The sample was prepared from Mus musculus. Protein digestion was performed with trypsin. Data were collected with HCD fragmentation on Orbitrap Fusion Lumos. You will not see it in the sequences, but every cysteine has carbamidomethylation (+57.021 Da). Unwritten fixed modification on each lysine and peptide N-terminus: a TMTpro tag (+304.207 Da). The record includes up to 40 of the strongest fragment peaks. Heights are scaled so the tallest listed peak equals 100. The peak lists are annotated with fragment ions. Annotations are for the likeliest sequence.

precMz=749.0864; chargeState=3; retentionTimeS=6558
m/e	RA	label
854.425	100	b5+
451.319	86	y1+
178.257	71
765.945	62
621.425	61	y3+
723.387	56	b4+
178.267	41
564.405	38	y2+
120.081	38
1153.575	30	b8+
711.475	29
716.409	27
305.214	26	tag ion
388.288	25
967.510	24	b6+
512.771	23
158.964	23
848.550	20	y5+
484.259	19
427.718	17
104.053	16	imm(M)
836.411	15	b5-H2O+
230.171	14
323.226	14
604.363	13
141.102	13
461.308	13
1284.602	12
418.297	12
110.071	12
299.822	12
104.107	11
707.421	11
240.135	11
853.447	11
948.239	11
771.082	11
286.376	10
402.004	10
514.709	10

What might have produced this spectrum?
#1 STETMIGEMINLGLK	confident, 99%

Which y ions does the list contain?
y1, y2, y3 and y5.

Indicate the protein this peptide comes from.
Synemin (Synm, Q70IV5), residues 723 to 737.

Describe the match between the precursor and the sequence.
Calculation gives m/z 749.0858, hence an error of +0.8 ppm.